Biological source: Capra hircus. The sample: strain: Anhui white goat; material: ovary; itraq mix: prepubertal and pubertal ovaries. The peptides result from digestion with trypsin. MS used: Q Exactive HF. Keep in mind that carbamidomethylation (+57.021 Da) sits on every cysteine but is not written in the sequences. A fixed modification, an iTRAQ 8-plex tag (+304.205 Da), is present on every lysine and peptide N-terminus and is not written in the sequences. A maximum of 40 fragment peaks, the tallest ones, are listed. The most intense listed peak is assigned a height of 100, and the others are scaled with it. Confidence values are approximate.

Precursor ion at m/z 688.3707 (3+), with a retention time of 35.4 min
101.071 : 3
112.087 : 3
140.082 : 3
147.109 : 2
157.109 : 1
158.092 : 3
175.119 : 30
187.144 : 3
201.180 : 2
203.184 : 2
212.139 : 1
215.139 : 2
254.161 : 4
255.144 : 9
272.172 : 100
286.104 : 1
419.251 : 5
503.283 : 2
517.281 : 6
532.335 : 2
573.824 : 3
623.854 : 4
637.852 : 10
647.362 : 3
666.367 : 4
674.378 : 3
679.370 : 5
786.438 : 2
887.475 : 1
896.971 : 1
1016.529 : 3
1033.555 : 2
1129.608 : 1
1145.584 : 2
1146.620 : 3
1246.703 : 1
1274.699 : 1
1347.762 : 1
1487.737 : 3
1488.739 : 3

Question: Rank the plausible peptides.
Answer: {"NIDRTELQTITSDPR": "near certain"}

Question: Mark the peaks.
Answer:
- 175.119: y1
- 272.172: y2
- 419.251: b1
- 532.335: b2
- 647.362: b3
- 1033.555: b6
- 517.281: b6++
- 1146.620: b7
- 573.824: b7++
- 1274.699: b8
- 637.852: b8++
- 157.109: y1-H2O
- 158.092: y1-NH3
- 254.161: y2-H2O
- 255.144: y2-NH3
- 786.438: b4-NH3
- 887.475: b5-NH3
- 1016.529: b6-NH3
- 1129.608: b7-NH3
- 679.370: b9-H2O++
- 1246.703: a8
- 187.144: int TI-CO
- 215.139: int TI
- 101.071: Q immonium
- 112.087: R-NH3 immonium

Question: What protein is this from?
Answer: Collagen alpha-3(VI) chain (A0A8C2RV80), residues 1571 to 1585; number of other genes with the same peptide: 9.

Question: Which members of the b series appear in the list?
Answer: b1, b2, b3, b6, b7 and b8.